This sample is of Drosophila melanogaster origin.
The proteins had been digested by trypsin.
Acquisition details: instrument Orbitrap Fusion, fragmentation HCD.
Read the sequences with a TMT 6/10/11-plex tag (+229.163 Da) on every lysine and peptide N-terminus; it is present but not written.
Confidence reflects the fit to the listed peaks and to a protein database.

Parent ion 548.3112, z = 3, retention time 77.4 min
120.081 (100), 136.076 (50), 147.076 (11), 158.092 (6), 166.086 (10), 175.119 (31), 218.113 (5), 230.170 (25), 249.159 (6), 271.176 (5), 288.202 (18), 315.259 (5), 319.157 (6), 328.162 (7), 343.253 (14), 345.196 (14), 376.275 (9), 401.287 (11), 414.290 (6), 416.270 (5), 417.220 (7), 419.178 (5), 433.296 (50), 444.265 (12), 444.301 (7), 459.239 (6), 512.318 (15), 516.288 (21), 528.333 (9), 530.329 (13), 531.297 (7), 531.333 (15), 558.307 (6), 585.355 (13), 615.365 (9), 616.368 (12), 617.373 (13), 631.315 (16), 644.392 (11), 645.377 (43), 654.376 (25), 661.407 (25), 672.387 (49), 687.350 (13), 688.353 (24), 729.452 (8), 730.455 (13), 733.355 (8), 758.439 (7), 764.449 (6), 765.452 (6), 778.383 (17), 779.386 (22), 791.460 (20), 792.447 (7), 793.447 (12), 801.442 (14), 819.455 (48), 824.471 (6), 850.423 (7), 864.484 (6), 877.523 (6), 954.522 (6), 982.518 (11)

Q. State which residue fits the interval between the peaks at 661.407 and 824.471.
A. The spacing comes out at 163.064. That corresponds to tyrosine (Y), residue mass 163.063.

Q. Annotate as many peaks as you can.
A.
mz,ion
376.275,y1 +K
433.296,y2 +G
661.407,y4 +LD
824.471,y5 +Y
343.253,b1 +I
414.290,b2 +A
528.333,b3 +N
585.355,b4 +G
672.387,b5 +S
819.455,b6 +F
982.518,b7 +Y
416.270,y2-NH3
531.297,y3-NH3
654.376,b5-H2O
801.442,b6-H2O
315.259,a1
644.392,a5
791.460,a6
954.522,a7
120.081,F immonium
136.076,Y immonium
230.170,whole tag

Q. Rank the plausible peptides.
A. IANGSFYLDGK [very strong]
Likely co-fragmented peptide: LTSNFAFDVQNR, charge 3, m/z 547.62; its peaks: y1 175.119, y3 417.220, b2 444.301, y4 516.288, b3 531.333, y5 631.315, b4 645.377, y6 778.383, b5 792.447